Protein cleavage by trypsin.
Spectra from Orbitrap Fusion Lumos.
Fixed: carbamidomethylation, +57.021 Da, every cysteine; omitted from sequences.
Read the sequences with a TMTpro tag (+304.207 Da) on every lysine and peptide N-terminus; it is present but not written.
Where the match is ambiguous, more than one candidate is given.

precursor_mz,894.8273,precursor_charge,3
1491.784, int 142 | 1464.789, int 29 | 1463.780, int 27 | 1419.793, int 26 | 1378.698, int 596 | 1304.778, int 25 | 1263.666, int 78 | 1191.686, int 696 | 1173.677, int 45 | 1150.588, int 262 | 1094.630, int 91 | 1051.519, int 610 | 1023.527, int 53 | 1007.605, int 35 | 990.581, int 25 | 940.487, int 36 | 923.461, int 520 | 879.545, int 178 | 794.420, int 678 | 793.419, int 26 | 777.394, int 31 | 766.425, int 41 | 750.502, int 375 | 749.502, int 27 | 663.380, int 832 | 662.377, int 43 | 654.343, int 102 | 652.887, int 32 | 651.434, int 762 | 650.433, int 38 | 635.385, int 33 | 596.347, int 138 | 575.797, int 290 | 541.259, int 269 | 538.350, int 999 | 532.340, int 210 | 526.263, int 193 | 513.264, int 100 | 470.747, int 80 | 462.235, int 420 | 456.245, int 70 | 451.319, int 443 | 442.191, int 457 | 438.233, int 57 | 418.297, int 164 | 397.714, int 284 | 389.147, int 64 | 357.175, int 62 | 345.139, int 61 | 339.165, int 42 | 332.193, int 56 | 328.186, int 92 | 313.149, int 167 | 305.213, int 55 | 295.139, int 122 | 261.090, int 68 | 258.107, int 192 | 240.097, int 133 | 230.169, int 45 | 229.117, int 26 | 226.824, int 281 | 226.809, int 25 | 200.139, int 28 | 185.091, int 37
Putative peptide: INMMEQVLDIPSQEVISK, firm
Chemical formula: C105[13C]14H202N24[15N]4O36S2
Calculated mass: 2681.4629 Da
Error: -1.1 ppm
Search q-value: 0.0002
Neutral mass: 2681.460 Da
Order not fixed by the main ion series: none
Peak assignments: 185.09 [internal-PS], 229.12 [internal-LD], 240.10 [internal-EQ-H2O], 258.11 [internal-EQ], 261.09 [internal-ME], 295.14 [internal-PSQ-H2O], 305.21 [intact tag], 313.15 [internal-PSQ], 328.19 [internal-VLD], 339.17 [internal-EQV-H2O], 345.14 [internal-SQE], 357.18 [internal-EQV], 389.15 [internal-MEQ], 418.30 [b1], 442.19 [internal-PSQE], 451.32 [y1], 456.25 [internal-QVLD], 532.34 [b2], 538.35 [y2], 541.26 [internal-PSQEV], 596.35 [y8(2+)], 635.39 [a3], 651.43 [y3], 652.89 [y9(2+)], 654.34 [internal-PSQEVI], 663.38 [b3], 750.50 [y4], 766.43 [a4], 777.39 [b4-NH3], 794.42 [b4], 879.55 [y5], 923.46 [b5], 990.58 [y6-NH3], 1007.61 [y6], 1023.53 [a6], 1051.52 [b6], 1094.63 [y7], 1150.59 [b7], 1173.68 [y8-H2O], 1191.69 [y8], 1263.67 [b8], 1304.78 [y9], 1378.70 [b9], 1419.79 [y10], 1463.78 [a10], 1464.79 [a10 13C], 1491.78 [b10]